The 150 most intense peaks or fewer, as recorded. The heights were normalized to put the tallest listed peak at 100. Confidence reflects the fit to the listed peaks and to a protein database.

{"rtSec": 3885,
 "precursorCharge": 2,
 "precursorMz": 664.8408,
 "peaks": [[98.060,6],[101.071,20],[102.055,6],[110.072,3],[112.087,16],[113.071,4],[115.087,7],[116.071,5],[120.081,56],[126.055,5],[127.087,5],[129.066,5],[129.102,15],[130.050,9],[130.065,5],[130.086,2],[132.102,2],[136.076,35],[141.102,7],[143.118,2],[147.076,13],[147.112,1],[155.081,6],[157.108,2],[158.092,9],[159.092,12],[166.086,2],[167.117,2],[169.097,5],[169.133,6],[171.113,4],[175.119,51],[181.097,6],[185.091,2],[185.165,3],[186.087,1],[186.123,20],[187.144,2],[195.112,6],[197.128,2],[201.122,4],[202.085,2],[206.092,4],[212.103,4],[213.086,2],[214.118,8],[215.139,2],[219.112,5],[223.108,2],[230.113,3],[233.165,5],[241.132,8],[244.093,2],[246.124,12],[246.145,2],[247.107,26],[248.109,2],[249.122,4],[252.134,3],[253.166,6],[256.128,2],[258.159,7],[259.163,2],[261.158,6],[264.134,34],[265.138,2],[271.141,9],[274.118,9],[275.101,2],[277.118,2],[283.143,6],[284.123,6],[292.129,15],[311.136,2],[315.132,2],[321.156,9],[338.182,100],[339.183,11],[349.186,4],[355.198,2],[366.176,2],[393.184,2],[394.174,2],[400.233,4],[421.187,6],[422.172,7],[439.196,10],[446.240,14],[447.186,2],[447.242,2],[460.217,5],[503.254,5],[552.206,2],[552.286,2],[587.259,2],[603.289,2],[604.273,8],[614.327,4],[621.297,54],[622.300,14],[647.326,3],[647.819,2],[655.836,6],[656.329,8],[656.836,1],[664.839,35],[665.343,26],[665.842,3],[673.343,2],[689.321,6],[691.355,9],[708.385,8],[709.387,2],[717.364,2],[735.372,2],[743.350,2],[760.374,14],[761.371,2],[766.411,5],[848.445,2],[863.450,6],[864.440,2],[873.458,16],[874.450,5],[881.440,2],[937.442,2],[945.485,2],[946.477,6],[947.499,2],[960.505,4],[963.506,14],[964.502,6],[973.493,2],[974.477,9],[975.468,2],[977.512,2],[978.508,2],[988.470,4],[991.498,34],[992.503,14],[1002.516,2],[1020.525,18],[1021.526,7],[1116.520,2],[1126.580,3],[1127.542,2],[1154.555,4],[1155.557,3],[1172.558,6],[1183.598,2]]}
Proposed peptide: QYFLRPGEYR
Chance of being right: 98%
Runners-up: none found
Elemental formula: C62H89N17O16; Theoretical neutral mass: 1327.6673 Da; Precursor error: -0.2 ppm; Protein match: Crystallin, gamma MX,-like 2 (crygmxl2, Q4VBU2); Protein's organism: Danio rerio; Stretches of unproven order: Q1-Y2, P6-E8
Fragment matches: 175.12 y1 | 338.18 y2 | 621.30 y5 | 292.13 b2 | 439.20 b3 | 552.29 b4 | 708.39 b5 | 991.50 b8 | 1154.56 b9 | 157.11 y1-18 | 158.09 y1-17 | 321.16 y2-17 | 603.29 y5-18 | 604.27 y5-17 | 760.37 y6-17 | 873.46 y7-17 | 1020.53 y8-17 | 274.12 b2-18 | 275.10 b2-17 | 421.19 b3-18 | 422.17 b3-17 | 691.36 b5-17 | 973.49 b8-18 | 974.48 b8-17 | 101.07 a1 | 264.13 a2 | 963.51 a8 | 655.84 p-18(2+) | 656.33 p-17(2+) | 664.84 p(2+) | 127.09 int. PG-28 | 155.08 int. PG | 233.17 int. FL-28 | 261.16 int. FL | 283.14 int. YF-28 | 284.12 int. PGE | 311.14 int. YF | 447.19 int. PGEY | 102.06 imm(E) | 112.09 imm(R-17) | 120.08 imm(F) | 136.08 imm(Y) | 265.14 a2 13C | 339.18 y2 13C | 622.30 y5 13C | 656.84 p-17(2+) 13C | 665.34 p(2+) 13C | 665.84 p(2+) 13C2 | 709.39 b5 13C | 761.37 y6-17 13C | 964.50 a8 13C | 992.50 b8 13C | 1021.53 y8-17 13C | 1155.56 b9 13C

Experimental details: Taxon: Danio rerio. Sample conditions: material: whole larvae; time: 6 days post fertilization. Digestion of the proteins employed trypsin. Spectra from Q Exactive.